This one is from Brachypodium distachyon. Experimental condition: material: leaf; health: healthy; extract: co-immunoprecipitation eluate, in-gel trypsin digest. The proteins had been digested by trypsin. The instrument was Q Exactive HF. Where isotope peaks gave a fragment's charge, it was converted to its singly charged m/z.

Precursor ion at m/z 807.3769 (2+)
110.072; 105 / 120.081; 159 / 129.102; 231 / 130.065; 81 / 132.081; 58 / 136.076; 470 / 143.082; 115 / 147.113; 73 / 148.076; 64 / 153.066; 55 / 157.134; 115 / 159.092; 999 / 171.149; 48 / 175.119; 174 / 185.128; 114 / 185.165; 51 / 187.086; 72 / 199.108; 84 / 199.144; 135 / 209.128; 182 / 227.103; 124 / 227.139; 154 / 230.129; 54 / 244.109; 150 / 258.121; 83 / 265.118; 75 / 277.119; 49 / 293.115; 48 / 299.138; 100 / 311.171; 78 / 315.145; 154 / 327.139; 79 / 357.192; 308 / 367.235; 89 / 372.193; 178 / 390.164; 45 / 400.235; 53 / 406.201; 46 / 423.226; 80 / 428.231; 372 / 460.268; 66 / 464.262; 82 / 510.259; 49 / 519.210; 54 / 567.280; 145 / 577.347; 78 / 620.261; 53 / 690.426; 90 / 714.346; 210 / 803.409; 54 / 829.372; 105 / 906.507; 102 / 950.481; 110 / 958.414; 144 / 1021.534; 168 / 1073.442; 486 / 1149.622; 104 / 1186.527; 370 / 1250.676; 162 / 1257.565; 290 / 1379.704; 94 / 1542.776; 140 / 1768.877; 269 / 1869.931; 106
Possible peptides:
- LGWAIDEDFGSFEK | 99%
Modified residues: none; Formula: C75H104N16O24; Backbone bonds with an ion: 10 of 13; Measured neutral mass: 1612.739 Da
Interpreted peaks: imm. F 120.081; y1-H2O 129.102; y1 147.113; int(AI-CO) 157.134; imm. W 159.092; int(AI) 185.128; int(GW) 244.109; int(FE) 277.119; int(GWA) 315.145; b3 357.192; a4 400.235; y3-NH3 406.201; y3 423.226; b4 428.231; y4 510.259; y5 567.280; y6 714.346; y7 829.372; y8 958.414; y9 1073.442; y10 1186.527; y11 1257.565